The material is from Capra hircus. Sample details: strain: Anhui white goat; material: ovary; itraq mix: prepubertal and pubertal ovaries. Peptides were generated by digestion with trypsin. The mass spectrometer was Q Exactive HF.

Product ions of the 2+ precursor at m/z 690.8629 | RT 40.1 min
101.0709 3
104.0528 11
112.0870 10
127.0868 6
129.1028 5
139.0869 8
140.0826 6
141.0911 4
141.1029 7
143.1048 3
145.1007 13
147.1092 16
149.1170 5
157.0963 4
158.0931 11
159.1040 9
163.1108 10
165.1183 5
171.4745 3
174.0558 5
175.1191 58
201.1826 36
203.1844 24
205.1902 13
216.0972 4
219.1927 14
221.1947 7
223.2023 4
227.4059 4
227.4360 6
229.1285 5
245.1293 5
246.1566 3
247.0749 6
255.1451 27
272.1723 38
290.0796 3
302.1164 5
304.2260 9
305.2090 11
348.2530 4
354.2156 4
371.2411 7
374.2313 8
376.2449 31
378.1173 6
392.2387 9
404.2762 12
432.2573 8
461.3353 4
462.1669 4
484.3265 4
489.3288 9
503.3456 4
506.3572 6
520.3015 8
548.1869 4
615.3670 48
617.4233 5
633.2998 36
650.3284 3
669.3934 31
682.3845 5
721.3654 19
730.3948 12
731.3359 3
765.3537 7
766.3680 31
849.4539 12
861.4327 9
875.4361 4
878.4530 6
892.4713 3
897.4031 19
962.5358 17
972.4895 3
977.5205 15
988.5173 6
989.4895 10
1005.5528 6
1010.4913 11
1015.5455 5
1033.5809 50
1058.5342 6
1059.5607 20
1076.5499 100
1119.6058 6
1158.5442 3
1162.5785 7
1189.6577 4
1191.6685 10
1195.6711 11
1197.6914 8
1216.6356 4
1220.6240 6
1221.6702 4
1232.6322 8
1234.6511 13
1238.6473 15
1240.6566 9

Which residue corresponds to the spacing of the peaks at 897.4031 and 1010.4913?
Taking the difference yields 113.0882, in agreement with leucine or isoleucine (L/I), residue mass 113.0841.

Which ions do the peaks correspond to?
175.1191: y1 +R; 272.1723: y2 +P; 371.2411: y3 +V; 484.3265: y4 +L; 615.3670: y5 +M; 730.3948: y6 +D; 861.4327: y7 +M; 989.4895: y8 +Q; 392.2387: b1 +[+304.2054]-S; 520.3015: b2 +Q; 766.3680: b4 +MD; 897.4031: b5 +M; 1010.4913: b6 +L; 158.0931: y1-17; 255.1451: y2-17; 354.2156: y3-17; 378.1173: MDM internal; 101.0709: imm Q; 104.0528: imm M; 112.0870: imm R-17

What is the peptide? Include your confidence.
{"[+304.2054]-SQMDMLVPR": "99%"}

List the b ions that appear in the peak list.
b1, b2, b4, b5 and b6.

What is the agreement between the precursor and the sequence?
The expected m/z is 690.8677, making the error -6.9 ppm.